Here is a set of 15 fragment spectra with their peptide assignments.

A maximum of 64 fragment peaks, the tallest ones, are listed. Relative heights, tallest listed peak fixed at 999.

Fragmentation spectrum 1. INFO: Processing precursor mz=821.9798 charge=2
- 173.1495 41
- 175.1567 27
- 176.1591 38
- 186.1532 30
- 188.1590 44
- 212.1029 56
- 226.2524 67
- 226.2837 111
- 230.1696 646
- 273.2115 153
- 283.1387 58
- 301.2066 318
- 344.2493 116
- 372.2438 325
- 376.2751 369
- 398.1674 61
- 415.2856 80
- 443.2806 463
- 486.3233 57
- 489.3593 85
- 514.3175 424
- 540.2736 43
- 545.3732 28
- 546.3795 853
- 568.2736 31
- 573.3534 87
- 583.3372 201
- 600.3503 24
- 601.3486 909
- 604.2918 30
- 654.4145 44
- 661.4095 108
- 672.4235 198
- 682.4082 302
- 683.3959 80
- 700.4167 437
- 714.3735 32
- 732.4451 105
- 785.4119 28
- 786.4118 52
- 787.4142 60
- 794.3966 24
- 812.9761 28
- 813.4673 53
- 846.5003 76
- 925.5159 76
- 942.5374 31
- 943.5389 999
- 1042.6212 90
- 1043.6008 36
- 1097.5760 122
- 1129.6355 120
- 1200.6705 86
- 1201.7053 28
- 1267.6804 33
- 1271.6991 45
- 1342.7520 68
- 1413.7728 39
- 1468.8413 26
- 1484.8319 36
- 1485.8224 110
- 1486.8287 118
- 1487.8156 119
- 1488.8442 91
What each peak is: int PN (212.1029), whole tag (230.1696), a1+ (273.2115), int PNA (283.1387), b1+ (301.2066), a2+ (344.2493), b2+ (372.2438), y1+ (376.2751), int PNAD (398.1674), a3+ (415.2856), b3+ (443.2806), a4+ (486.3233), y2+ (489.3593), b4+ (514.3175), y3+ (546.3795), int PNADGL (568.2736), a5+ (573.3534), b5-H2O+ (583.3372), b5+ (601.3486), y4+ (661.4095), a6+ (672.4235), b6-H2O+ (682.4082), b6+ (700.4167), y5+ (732.4451), prec-H2O++ (812.9761), prec-NH3++ (813.4673), y7+ (943.5389), b10+ (1097.5760), y9+ (1129.6355), y10+ (1200.6705), b12+ (1267.6804), y12+ (1342.7520)
Likeliest peptide: [TMT6plex]-AAAASVPNADGLK[TMT6plex]
Est. probability: 99%
Calculated monoisotopic mass: 1641.9456 Da
Share of listed intensity explained: 82%
Bonds covered: 11 of 12
Observed mass: 1641.945 Da
Stretches of unproven order: P7-N8

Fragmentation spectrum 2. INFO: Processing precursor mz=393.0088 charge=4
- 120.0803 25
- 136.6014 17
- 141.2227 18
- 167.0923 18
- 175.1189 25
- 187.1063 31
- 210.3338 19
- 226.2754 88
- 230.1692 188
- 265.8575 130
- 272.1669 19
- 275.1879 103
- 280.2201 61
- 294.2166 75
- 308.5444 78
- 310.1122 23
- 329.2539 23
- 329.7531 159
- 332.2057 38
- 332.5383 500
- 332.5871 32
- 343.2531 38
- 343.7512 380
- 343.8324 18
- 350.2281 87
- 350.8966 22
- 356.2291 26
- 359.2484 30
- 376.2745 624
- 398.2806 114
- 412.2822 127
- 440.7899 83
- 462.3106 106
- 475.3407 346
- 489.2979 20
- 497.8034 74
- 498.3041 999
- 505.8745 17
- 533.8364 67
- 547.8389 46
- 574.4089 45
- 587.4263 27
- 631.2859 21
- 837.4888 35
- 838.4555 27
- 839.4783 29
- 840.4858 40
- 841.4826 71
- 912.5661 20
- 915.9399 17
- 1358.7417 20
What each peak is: whole tag (230.1692), b3+++ (275.1879), b1++ (294.2166), int HGD (310.1122), b5+++ (332.5383), b2++ (343.7512), y1-NH3+ (359.2484), y1+ (376.2745), b3++ (412.2822), b4++ (440.7899), y2+ (475.3407), b5-H2O++ (489.2979), b5++ (498.3041), b6++ (547.8389), y3+ (574.4089), b1+ (587.4263)
Likeliest peptide: [TMT6plex]-K[TMT6plex]VHGDVVK[TMT6plex]
Est. probability: 99%
Calculated monoisotopic mass: 1568.0018 Da
Share of listed intensity explained: 69%
Bonds covered: 7 of 7
Observed mass: 1568.006 Da
Stretches of unproven order: none

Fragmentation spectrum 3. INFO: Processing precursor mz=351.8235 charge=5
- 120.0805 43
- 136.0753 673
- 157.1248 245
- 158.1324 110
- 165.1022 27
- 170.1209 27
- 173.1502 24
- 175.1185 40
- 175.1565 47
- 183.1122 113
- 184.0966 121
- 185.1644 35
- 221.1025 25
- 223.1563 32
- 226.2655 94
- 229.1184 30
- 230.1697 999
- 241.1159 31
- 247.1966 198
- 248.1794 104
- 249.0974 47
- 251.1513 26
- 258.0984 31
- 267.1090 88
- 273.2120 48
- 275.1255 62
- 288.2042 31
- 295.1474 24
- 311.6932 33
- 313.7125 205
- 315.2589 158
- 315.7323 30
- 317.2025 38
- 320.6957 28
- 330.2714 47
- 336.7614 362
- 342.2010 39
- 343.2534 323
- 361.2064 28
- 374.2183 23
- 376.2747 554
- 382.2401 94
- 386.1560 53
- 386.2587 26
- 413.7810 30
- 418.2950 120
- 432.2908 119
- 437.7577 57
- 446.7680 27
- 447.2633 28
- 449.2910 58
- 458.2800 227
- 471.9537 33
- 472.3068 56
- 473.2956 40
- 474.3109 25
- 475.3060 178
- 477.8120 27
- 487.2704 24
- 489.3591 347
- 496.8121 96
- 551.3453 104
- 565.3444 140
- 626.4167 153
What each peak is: immonium Y (136.0753), int HL-CO (223.1563), whole tag (230.1697), int EH-H2O (249.0974), int HL (251.1513), int EH (267.1090), int HH (275.1255), y3++ (313.7125), a1+ (315.2589), b1+ (343.2534), y1+ (376.2747), y4++ (382.2401), b3++ (432.2908), y5-H2O++ (437.7577), y5++ (446.7680), y2+ (489.3591), b4++ (496.8121), b5++ (565.3444), y3+ (626.4167)
Likeliest peptide: [TMT6plex]-LK[TMT6plex]YEHHLK[TMT6plex]
Est. probability: 99%
Calculated monoisotopic mass: 1754.0812 Da
Share of listed intensity explained: 57%
Bonds covered: 6 of 7
Observed mass: 1754.081 Da
Stretches of unproven order: K2-Y3

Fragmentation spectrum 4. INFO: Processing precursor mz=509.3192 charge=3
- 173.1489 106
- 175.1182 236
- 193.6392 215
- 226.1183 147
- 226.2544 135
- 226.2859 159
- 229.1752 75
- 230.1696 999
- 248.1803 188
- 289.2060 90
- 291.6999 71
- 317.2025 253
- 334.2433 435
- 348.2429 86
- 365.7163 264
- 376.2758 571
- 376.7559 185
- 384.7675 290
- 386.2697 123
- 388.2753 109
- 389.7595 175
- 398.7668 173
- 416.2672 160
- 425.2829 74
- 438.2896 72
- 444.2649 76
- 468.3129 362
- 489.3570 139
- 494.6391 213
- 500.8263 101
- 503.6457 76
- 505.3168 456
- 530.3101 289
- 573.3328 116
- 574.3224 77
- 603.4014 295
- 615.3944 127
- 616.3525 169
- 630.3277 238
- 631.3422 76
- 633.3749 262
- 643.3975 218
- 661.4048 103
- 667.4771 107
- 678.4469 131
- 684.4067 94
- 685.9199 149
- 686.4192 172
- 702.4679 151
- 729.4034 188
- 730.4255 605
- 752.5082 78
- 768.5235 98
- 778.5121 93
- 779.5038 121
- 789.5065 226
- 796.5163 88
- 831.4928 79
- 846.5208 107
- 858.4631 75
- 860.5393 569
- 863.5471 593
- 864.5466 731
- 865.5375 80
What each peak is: b1++ (193.6392), whole tag (230.1696), b3++ (291.6999), b4++ (348.2429), y4++ (365.7163), y1+ (376.2758), b1+ (386.2697), b5-H2O++ (389.7595), b5++ (398.7668), b6-H2O++ (438.2896), b2-NH3+ (468.3129), prec-NH3+++ (503.6457), y2+ (505.3168), y3-NH3+ (616.3525), y3+ (633.3749), b4-NH3+ (678.4469), y4+ (730.4255), a5+ (768.5235), b5-H2O+ (778.5121), b5-NH3+ (779.5038), b5+ (796.5163), y5+ (831.4928)
Likeliest peptide: [TMT6plex]-RVPLTPQEK[TMT6plex]
Est. probability: 99%
Calculated monoisotopic mass: 1524.9394 Da
Share of listed intensity explained: 40%
Bonds covered: 7 of 8
Observed mass: 1524.936 Da
Stretches of unproven order: V2-P3

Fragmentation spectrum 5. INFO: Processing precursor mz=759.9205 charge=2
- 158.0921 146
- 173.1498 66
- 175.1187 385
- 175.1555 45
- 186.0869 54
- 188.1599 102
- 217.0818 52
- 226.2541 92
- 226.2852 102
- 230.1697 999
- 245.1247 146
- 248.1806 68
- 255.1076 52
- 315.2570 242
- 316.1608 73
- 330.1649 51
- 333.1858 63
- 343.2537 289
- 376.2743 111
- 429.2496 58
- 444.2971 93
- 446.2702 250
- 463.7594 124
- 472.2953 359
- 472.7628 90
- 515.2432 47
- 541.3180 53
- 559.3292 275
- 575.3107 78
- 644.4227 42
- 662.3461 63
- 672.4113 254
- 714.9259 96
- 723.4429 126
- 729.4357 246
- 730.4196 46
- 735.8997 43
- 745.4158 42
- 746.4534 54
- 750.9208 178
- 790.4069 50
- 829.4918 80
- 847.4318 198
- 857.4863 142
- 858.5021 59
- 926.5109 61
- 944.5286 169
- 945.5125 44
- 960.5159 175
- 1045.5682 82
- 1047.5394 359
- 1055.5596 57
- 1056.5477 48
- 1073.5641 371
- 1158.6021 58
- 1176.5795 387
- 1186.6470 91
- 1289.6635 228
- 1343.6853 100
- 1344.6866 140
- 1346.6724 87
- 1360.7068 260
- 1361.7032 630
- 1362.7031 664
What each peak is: y1-NH3+ (158.0921), y1+ (175.1187), int GQ (186.0869), int ES (217.0818), whole tag (230.1697), y2-NH3+ (245.1247), a1+ (315.2570), y3-NH3+ (316.1608), int ESL (330.1649), y3+ (333.1858), b1+ (343.2537), y4-NH3+ (429.2496), a2+ (444.2971), y4+ (446.2702), b2+ (472.2953), b3-H2O+ (541.3180), b3+ (559.3292), y5+ (575.3107), y6+ (662.3461), b4+ (672.4113), b5+ (729.4357), prec-H2O++ (750.9208), y7+ (790.4069), a6+ (829.4918), y8+ (847.4318), b6+ (857.4863), b7-H2O+ (926.5109), b7+ (944.5286), y9+ (960.5159), a8+ (1045.5682), y10+ (1047.5394), b8-H2O+ (1055.5596), b8-NH3+ (1056.5477), b8+ (1073.5641), y11+ (1176.5795), b9+ (1186.6470)
Likeliest peptide: [TMT6plex]-LESLGQSELASR
Est. probability: 99%
Calculated monoisotopic mass: 1517.8252 Da
Share of listed intensity explained: 65%
Bonds covered: 10 of 11
Observed mass: 1517.826 Da
Stretches of unproven order: A10-S11

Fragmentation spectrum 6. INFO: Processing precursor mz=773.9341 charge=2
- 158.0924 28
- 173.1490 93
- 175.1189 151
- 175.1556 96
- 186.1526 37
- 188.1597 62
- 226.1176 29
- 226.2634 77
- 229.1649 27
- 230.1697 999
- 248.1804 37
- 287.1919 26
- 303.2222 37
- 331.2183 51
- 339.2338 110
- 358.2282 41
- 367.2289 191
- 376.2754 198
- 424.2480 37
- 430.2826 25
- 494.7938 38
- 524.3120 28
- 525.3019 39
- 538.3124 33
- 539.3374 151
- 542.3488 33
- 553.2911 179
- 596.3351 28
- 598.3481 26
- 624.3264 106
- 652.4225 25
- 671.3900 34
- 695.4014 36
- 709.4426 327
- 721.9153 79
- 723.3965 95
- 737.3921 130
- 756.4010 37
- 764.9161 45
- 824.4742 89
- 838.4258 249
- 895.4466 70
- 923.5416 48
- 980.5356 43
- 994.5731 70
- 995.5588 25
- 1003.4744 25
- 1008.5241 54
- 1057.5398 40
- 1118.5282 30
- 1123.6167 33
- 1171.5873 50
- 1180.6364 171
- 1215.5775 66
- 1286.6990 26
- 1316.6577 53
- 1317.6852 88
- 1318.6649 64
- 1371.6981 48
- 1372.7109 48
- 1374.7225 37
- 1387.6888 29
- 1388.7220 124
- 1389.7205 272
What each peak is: whole tag (230.1697), a1+ (339.2338), b1+ (367.2289), y1+ (376.2754), b2+ (424.2480), a3+ (525.3019), y2+ (539.3374), b3+ (553.2911), a4+ (596.3351), b4+ (624.3264), y3+ (652.4225), a5+ (695.4014), y4+ (709.4426), b5+ (723.3965), y5+ (824.4742), b6+ (838.4258), b7+ (895.4466), y6+ (923.5416), a8+ (980.5356), y7+ (994.5731), b8+ (1008.5241), y8+ (1123.6167), b9+ (1171.5873), y9+ (1180.6364)
Likeliest peptide: [TMT6plex]-HGEAVDGLYK[TMT6plex]
Est. probability: 99%
Calculated monoisotopic mass: 1545.8557 Da
Share of listed intensity explained: 60%
Bonds covered: 9 of 9
Observed mass: 1545.854 Da
Stretches of unproven order: none

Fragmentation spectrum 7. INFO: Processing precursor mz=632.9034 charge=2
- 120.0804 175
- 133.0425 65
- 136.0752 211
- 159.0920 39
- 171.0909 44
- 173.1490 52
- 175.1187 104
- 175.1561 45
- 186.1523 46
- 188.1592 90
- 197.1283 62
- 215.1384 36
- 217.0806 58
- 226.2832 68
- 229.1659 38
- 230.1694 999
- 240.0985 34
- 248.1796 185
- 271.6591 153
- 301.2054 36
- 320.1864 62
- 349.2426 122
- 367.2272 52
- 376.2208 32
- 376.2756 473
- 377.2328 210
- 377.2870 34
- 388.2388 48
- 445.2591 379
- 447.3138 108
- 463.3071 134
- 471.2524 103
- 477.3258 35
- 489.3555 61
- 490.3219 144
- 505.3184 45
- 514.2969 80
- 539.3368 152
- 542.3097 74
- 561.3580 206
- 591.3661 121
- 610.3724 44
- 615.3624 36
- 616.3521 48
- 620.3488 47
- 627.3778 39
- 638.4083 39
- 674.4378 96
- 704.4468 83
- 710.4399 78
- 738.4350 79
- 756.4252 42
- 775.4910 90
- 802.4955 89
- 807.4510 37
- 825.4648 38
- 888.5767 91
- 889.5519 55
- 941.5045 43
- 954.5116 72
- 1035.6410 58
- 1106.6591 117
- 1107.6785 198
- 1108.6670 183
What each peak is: immonium F (120.0804), whole tag (230.1694), a1+ (349.2426), y1+ (376.2756), b1+ (377.2328), y2+ (463.3071), b2+ (490.3219), b3+ (561.3580), y3+ (591.3661), b4+ (674.4378), y4+ (704.4468), y5+ (775.4910), b5+ (802.4955), y6+ (888.5767), b6+ (889.5519)
Likeliest peptide: [TMT6plex]-FLALQSK[TMT6plex]
Est. probability: 99%
Calculated monoisotopic mass: 1263.7957 Da
Share of listed intensity explained: 45%
Bonds covered: 6 of 6
Observed mass: 1263.792 Da
Stretches of unproven order: none

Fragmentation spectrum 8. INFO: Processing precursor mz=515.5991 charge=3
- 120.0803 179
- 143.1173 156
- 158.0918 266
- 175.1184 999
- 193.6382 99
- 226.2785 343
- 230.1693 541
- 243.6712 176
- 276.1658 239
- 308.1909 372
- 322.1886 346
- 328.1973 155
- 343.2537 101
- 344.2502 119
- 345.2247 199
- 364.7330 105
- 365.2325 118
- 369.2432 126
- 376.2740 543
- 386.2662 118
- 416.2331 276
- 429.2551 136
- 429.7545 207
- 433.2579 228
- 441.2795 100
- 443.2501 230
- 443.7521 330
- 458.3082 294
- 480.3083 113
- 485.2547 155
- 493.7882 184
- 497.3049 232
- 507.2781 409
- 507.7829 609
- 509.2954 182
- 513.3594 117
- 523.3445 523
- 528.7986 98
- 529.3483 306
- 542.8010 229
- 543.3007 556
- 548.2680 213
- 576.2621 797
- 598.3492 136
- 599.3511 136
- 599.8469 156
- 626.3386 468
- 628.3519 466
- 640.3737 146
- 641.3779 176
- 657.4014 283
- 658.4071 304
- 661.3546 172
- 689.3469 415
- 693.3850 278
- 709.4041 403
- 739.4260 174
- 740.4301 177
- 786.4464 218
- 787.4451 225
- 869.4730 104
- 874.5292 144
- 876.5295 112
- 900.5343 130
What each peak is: immonium F (120.0803), whole tag (230.1693), y1+ (376.2740), b2+ (416.2331), y2+ (523.3445), a3+ (548.2680), b3+ (576.2621), a4+ (661.3546), b4+ (689.3469), y4+ (709.4041)
Likeliest peptide: [TMT6plex]-ADC[Carbamidomethyl]LM[Oxidation]GEFK[TMT6plex]
Est. probability: 99%
Calculated monoisotopic mass: 1543.7780 Da
Share of listed intensity explained: 24%
Bonds covered: 6 of 8
Observed mass: 1543.775 Da
Stretches of unproven order: A1-D2, G6-E7

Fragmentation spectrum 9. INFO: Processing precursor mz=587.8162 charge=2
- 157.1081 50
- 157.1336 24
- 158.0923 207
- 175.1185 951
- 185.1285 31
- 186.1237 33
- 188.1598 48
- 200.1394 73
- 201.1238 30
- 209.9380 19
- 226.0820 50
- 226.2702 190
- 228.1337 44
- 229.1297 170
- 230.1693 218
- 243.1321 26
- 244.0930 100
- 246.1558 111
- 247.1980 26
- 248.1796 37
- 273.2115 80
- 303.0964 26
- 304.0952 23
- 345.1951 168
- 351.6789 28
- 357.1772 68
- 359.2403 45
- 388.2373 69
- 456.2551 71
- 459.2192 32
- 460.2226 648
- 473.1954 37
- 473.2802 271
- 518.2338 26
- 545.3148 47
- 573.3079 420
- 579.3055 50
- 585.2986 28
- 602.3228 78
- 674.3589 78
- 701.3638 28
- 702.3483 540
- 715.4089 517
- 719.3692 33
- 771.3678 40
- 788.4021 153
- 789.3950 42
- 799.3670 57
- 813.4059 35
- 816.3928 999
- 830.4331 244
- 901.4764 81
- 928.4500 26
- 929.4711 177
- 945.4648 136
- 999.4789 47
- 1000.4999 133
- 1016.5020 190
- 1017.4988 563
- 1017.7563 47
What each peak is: y1-H2O+ (157.1081), int IA-CO (157.1336), y1-NH3+ (158.0923), y1+ (175.1185), int IA (185.1285), int NI-CO (200.1394), int EN-H2O (226.0820), int NI (228.1337), y2-NH3+ (229.1297), whole tag (230.1693), int IE (243.1321), int EN (244.0930), y2+ (246.1558), b1+ (345.1951), int IEN (357.1772), y3+ (359.2403), y4-NH3+ (456.2551), b2+ (460.2226), y4+ (473.2802), a3+ (545.3148), b3+ (573.3079), prec-NH3++ (579.3055), y5-NH3+ (585.2986), y5+ (602.3228), b4+ (702.3483), y6+ (715.4089), b5-NH3+ (799.3670), y7-NH3+ (813.4059), b5+ (816.3928), y7+ (830.4331), a6+ (901.4764), b6+ (929.4711), b7+ (1000.4999)
Likeliest peptide: [TMT6plex]-DDIENIAR
Est. probability: 99%
Calculated monoisotopic mass: 1173.6193 Da
Share of listed intensity explained: 76%
Bonds covered: 7 of 7
Observed mass: 1173.618 Da
Stretches of unproven order: none

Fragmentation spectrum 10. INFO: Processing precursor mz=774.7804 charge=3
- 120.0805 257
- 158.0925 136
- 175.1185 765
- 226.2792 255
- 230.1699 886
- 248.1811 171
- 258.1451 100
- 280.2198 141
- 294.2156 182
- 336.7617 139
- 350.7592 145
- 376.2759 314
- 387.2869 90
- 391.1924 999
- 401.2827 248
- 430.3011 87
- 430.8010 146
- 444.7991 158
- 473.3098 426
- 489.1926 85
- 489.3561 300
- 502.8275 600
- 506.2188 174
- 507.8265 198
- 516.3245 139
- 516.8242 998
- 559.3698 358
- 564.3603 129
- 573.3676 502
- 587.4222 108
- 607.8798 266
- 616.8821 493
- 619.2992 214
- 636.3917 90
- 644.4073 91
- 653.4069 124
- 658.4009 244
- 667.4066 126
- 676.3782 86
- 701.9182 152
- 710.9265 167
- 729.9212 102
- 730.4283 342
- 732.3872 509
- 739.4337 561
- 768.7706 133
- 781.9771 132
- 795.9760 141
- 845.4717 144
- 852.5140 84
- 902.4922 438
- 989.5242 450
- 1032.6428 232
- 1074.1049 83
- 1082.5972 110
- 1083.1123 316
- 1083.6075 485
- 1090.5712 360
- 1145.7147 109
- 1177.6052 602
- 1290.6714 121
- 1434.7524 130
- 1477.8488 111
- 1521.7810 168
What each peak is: y1-NH3+ (158.0925), y1+ (175.1185), whole tag (230.1699), int GSL (258.1451), b1++ (294.2156), b2++ (350.7592), y3+ (391.1924), b3++ (401.2827), b4++ (444.7991), b5++ (473.3098), y4-NH3+ (489.1926), y4+ (506.2188), b6++ (516.8242), b7-H2O++ (564.3603), b7++ (573.3676), b1+ (587.4222), b8-H2O++ (607.8798), b8++ (616.8821), y5+ (619.2992), b9-H2O++ (658.4009), b9++ (667.4066), b10-H2O++ (701.9182), b10++ (710.9265), b11-H2O++ (730.4283), y6+ (732.3872), b11++ (739.4337), prec-H2O+++ (768.7706), b12++ (795.9760), y7+ (845.4717), b13++ (852.5140), y8+ (902.4922), y9+ (989.5242), b6+ (1032.6428), y10+ (1090.5712), y11+ (1177.6052), y14+ (1434.7524), b11+ (1477.8488), y15+ (1521.7810)
Likeliest peptide: [TMT6plex]-K[TMT6plex]LTSGSLSTSGILLDSER
Est. probability: 99%
Calculated monoisotopic mass: 2321.3208 Da
Share of listed intensity explained: 71%
Bonds covered: 16 of 17
Observed mass: 2321.319 Da
Stretches of unproven order: S16-E17

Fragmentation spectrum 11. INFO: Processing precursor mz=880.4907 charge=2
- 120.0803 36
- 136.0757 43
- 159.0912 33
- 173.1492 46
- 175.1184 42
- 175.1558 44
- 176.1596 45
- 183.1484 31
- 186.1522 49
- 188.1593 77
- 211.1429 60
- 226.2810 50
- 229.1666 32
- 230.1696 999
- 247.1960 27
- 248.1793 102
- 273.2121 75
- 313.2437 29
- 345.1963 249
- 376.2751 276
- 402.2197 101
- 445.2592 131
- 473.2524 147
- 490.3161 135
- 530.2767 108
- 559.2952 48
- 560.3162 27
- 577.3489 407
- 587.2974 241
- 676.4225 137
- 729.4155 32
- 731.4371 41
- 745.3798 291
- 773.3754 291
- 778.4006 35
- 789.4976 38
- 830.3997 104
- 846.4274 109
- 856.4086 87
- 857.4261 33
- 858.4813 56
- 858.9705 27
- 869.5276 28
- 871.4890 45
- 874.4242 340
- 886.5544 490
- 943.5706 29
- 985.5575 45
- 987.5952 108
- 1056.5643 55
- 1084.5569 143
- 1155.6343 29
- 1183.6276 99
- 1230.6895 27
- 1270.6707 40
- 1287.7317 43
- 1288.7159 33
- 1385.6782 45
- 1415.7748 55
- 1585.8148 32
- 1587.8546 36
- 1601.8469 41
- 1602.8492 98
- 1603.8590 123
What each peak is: immonium W (159.0912), int PL-CO (183.1484), int PL (211.1429), whole tag (230.1696), b1+ (345.1963), y1+ (376.2751), b2+ (402.2197), a3+ (445.2592), b3+ (473.2524), y2+ (490.3161), b4+ (530.2767), y3-NH3+ (560.3162), y3+ (577.3489), b5+ (587.2974), y4+ (676.4225), a6+ (745.3798), b6+ (773.3754), y5+ (789.4976), a7+ (846.4274), b7-H2O+ (856.4086), y6-NH3+ (869.5276), prec-H2O++ (871.4890), b7+ (874.4242), y6+ (886.5544), y7+ (987.5952), a9+ (1056.5643), b9+ (1084.5569), a10+ (1155.6343), b10+ (1183.6276), y9+ (1230.6895), b11+ (1270.6707), y10+ (1287.7317), y12+ (1415.7748)
Likeliest peptide: [TMT6plex]-DGAGGWTPLVSNK[TMT6plex]
Est. probability: 99%
Calculated monoisotopic mass: 1758.9670 Da
Share of listed intensity explained: 78%
Bonds covered: 12 of 12
Observed mass: 1758.967 Da
Stretches of unproven order: none

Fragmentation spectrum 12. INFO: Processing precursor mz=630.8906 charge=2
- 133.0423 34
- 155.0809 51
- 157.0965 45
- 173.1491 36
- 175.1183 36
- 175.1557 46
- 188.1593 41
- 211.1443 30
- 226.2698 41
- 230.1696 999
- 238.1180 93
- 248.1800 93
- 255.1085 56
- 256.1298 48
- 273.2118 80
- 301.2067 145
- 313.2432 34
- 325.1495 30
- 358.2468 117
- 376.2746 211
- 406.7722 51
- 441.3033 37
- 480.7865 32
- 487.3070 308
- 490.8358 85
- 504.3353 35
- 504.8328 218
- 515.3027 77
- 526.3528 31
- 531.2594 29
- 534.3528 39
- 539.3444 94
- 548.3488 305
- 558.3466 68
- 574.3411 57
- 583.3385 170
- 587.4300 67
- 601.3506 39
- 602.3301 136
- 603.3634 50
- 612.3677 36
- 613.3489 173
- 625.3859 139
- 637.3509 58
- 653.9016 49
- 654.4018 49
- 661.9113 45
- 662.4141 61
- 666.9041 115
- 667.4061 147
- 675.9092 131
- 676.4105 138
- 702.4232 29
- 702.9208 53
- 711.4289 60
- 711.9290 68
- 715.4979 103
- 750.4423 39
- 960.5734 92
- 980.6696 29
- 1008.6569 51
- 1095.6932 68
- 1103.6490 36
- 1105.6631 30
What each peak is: immonium C(cam) (133.0423), whole tag (230.1696), a1+ (273.2118), b1+ (301.2067), y1+ (376.2746), y6++ (480.7865), y3+ (637.3509), y4+ (750.4423), y6+ (960.5734)
Likeliest peptide: [TMT6plex]-APLIC[Carbamidomethyl]TK[TMT6plex]
Est. probability: 90%
Calculated monoisotopic mass: 1259.7677 Da
Share of listed intensity explained: 28%
Bonds covered: 4 of 6
Observed mass: 1259.767 Da
Stretches of unproven order: P2-L3, C5-T6

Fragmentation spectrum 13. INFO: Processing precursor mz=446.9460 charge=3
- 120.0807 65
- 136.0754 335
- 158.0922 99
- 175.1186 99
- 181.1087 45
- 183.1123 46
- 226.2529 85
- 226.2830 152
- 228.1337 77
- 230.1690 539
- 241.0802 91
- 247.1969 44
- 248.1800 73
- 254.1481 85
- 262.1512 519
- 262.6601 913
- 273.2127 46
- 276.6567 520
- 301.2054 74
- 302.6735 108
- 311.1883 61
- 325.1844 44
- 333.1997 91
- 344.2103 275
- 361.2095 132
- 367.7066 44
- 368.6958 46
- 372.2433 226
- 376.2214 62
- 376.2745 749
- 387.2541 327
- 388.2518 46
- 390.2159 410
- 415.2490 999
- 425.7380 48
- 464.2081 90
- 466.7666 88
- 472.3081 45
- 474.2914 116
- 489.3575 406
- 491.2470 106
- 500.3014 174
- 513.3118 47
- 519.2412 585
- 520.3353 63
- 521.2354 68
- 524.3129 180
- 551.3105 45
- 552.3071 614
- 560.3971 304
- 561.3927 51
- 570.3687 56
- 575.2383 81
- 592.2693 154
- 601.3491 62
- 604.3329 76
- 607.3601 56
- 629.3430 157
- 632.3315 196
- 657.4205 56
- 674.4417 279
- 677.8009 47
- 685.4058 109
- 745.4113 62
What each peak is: int LN (228.1337), whole tag (230.1690), b3++ (276.6567), b4++ (333.1997), b1+ (344.2103), y1+ (376.2745), a2+ (387.2541), b5++ (390.2159), b2+ (415.2490), b6++ (425.7380), y2+ (489.3575), a3+ (524.3129), b3+ (552.3071), y3+ (560.3971), y4+ (674.4417)
Likeliest peptide: [TMT6plex]-NAHLNALK[TMT6plex]
Est. probability: 99%
Calculated monoisotopic mass: 1337.8185 Da
Share of listed intensity explained: 49%
Bonds covered: 7 of 7
Observed mass: 1337.816 Da
Stretches of unproven order: none

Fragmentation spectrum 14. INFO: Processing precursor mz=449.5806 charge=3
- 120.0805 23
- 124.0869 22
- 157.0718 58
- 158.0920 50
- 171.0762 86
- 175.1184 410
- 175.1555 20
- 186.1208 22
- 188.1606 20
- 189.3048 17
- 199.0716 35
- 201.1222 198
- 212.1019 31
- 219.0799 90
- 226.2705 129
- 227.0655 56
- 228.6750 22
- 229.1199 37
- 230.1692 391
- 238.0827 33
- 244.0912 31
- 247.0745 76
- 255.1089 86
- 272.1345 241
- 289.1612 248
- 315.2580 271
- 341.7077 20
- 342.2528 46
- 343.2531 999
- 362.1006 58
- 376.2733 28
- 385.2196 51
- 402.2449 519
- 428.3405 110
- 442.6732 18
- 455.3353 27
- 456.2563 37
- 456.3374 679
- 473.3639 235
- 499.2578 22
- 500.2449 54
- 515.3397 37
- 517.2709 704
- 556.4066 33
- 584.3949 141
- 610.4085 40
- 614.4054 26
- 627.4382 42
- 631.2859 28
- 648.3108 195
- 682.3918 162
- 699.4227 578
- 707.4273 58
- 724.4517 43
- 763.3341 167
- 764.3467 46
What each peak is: y1-NH3+ (158.0920), y1+ (175.1184), int DI-CO (201.1222), int DM-CO (219.0799), int DI (229.1199), whole tag (230.1692), int QD (244.0912), int DM (247.0745), y2-NH3+ (272.1345), y2+ (289.1612), a1+ (315.2580), b1+ (343.2531), int DMD (362.1006), y3-NH3+ (385.2196), y3+ (402.2449), a2+ (428.3405), b2+ (456.3374), y4-H2O+ (499.2578), y4-NH3+ (500.2449), y4+ (517.2709), b3+ (584.3949), y5-NH3+ (631.2859), y5+ (648.3108), b4-NH3+ (682.3918), b4+ (699.4227), y6+ (763.3341)
Likeliest peptide: [TMT6plex]-LLQDMDINR
Est. probability: 99%
Calculated monoisotopic mass: 1345.7227 Da
Share of listed intensity explained: 82%
Bonds covered: 8 of 8
Observed mass: 1345.720 Da
Stretches of unproven order: none

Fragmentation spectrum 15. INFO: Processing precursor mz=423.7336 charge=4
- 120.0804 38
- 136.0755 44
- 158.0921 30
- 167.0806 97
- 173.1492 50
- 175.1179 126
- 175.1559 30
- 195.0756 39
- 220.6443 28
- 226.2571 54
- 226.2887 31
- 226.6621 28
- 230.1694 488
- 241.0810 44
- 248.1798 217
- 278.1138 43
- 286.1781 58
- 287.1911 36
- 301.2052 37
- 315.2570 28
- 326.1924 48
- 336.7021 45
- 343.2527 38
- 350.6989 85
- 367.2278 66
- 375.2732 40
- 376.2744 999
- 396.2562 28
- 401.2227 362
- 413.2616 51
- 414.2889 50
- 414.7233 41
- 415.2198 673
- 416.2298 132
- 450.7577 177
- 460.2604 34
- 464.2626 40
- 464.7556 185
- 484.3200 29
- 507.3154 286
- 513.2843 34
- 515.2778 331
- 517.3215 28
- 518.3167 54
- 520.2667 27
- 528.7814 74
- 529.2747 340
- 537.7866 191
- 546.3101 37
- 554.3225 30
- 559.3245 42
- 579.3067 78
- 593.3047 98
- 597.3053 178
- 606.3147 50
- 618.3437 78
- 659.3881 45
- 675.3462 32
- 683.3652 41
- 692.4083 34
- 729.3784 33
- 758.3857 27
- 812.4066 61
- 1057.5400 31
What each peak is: whole tag (230.1694), b3++ (286.1781), b1+ (287.1911), b4++ (350.6989), y1+ (376.2744), b5++ (415.2198), b6++ (464.7556), y2+ (507.3154), b7-H2O++ (520.2667), b7++ (529.2747), b3-NH3+ (554.3225), b8++ (593.3047), y3-NH3+ (618.3437), b4-NH3+ (683.3652), b5-NH3+ (812.4066), b7+ (1057.5400)
Likeliest peptide: [TMT6plex]-GQREEVEQMK[TMT6plex]
Est. probability: 99%
Calculated monoisotopic mass: 1690.9078 Da
Share of listed intensity explained: 51%
Bonds covered: 8 of 9
Observed mass: 1690.905 Da
Stretches of unproven order: Q2-R3

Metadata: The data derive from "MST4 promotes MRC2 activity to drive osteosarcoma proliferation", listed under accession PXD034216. Organism(s): Homo sapiens. The peptides come from proteins digested with trypsin. MS2 spectra: HCD, acquired on Orbitrap Fusion.